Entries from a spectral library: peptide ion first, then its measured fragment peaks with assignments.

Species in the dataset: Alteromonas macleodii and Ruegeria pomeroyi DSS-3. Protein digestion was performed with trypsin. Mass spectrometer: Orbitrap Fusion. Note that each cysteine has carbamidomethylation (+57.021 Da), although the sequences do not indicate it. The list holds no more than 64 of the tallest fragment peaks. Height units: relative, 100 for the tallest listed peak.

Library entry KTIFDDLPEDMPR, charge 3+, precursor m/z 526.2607
157.133 13
158.092 10 y1-NH3+
159.091 8
175.119 51 y1+
177.102 22
185.128 8
187.144 6
198.087 6
199.108 14
201.123 5
205.097 31
215.138 5
226.082 10
227.102 7
228.134 5
232.140 8
233.164 12
235.106 15
244.092 7
248.140 7
255.144 13 y2-NH3+
261.159 8
263.102 10
271.176 9
272.171 15 y2+
288.202 55
300.154 8
302.113 6
320.123 80
322.187 9
342.128 10 internal PED
369.702 6
372.670 38 y6++
378.129 8 internal FDD
388.185 9
391.198 8
403.211 31 y3+
417.246 5
418.231 8
433.206 6
435.271 11
439.194 18
457.239 7 b8-NH3++
474.267 100
491.214 6 internal IFDD
517.774 23
518.242 25 y4+
546.304 6
563.329 28
587.350 73
601.346 7
605.325 7 b5+
629.268 6 y5-H2O+
647.280 36 y5+
662.397 12
702.345 7 b6-H2O+
720.355 34 b6+
734.418 62
744.332 48 y6+
809.466 15
833.440 9 b7+
835.451 9
849.445 55
906.466 85
ID confidence: 0.99

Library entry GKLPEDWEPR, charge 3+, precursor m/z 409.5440
157.061 20
157.108 3 y1-H2O+
158.092 8 y1-NH3+
159.092 34 imm. W
170.060 12
175.071 13
175.119 48 y1+
183.113 7
186.124 21 b2+
187.087 4
195.112 4
199.107 6 internal PE-CO
200.139 3
201.124 6
203.066 14
211.144 3 internal LP
217.133 5
227.103 8 internal PE
229.118 3
234.124 4
254.162 10
255.144 13 y2-NH3+
270.183 4
271.177 4
272.171 100 y2+
274.119 6 internal DW-CO
281.197 20 b3-H2O+
285.637 7 y4-NH3++
288.203 16
299.207 16 b3+
302.113 3 internal DW
303.214 7
321.120 4
322.118 4
342.129 18 internal PED
355.209 7
357.690 7
383.202 11 y3-H2O+
385.257 4
389.216 9
396.260 4 b4+
401.214 18 y3+
401.287 44
426.283 6
454.278 5
455.213 4 internal LPED
471.303 3
500.283 3
504.277 4
516.314 14
525.300 4 b5+
533.304 7
545.286 3
557.301 6
582.332 4
587.294 21 y4+
617.362 26
640.327 4 b6+
680.370 5
702.321 10 y5+
704.380 4
714.375 5
732.386 7
777.425 6
ID confidence: 0.99

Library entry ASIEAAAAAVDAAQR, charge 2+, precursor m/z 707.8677
159.076 6 b2+
173.128 10 internal SI-CO
175.119 22 y1+
201.087 10 internal EA
201.123 10 internal SI
214.118 10 internal AAA
215.139 11 internal IE-CO
226.119 5
243.133 22 internal IE
254.113 7 internal EAA-H2O
254.150 37 b3-H2O+
272.124 12 internal EAA
272.160 9 b3+
283.140 5
285.156 8 internal AAAA
286.151 9 y2-NH3+
303.177 6 y2+
312.155 10 internal SIE-H2O
314.171 12 internal IEA
323.135 6
325.150 9
325.187 7
330.166 10 internal SIE
341.145 14
343.160 10 internal EAAA
356.190 6
357.181 6 y7-NH3++
359.156 5
373.208 5 a4+
374.214 9 y3+
383.192 21 b4-H2O+
396.225 6
401.203 17 b4+
412.182 11
414.193 5
427.220 10
428.216 8 y9-NH3++
445.252 77 y4+
454.229 29 b5-H2O+
469.757 9
472.240 10 b5+
498.256 8
519.291 5
525.267 23 b6-H2O+
543.274 11 b6+
560.278 33 y5+
569.293 5
596.304 11 b7-H2O+
614.314 8 b7+
659.346 40 y6+
667.339 5 b8-H2O+
716.394 8
730.383 79 y7+
773.415 13
801.421 100 y8+
872.458 100 y9+
938.505 22
943.495 81 y10+
973.531 5
1014.531 61 y11+
1037.574 8
1064.504 5
1143.575 32 y12+
1150.659 5
ID confidence: 0.99